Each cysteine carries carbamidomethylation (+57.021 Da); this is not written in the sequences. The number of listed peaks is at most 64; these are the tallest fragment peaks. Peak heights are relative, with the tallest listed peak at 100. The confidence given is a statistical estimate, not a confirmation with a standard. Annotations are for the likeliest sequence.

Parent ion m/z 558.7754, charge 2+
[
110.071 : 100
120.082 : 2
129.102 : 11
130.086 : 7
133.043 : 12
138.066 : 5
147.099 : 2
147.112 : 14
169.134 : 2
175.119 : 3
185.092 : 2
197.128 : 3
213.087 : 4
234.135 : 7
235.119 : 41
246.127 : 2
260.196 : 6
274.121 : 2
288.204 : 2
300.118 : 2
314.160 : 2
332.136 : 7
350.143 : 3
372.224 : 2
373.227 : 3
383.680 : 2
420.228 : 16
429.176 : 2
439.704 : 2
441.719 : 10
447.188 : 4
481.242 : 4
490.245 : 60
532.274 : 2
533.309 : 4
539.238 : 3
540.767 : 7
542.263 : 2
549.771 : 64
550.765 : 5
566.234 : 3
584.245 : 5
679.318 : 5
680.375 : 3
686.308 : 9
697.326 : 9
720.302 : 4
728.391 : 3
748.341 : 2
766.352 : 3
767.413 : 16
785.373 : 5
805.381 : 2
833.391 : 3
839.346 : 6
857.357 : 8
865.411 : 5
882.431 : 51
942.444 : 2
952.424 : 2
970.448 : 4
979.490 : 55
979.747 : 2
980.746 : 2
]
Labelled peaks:
y1	175.119
y4	539.238
y5	686.308
y6	785.373
y7	882.431
y7^2	441.719
y8	979.490
y8^2	490.245
b2	235.119
y7-NH3	865.411
b3-H2O	314.160
precursor-H2O^2	549.771
internal PV-CO	169.134
internal PV	197.128
immonium H	110.071
immonium F	120.082
immonium C(cam)	133.043
Top candidate: HPPVFGFCR
Reliability: 99%
Alternative assignments: n/a
Modified residues: only the fixed ones
Mass error: +2.5 ppm
Cleavages seen: 6 of 8
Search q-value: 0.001
Observed mass: 1115.536 Da

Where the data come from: In terms of species, the sample is from Rattus norvegicus. The digesting enzyme was trypsin. Acquisition details: instrument Orbitrap Fusion, fragmentation HCD.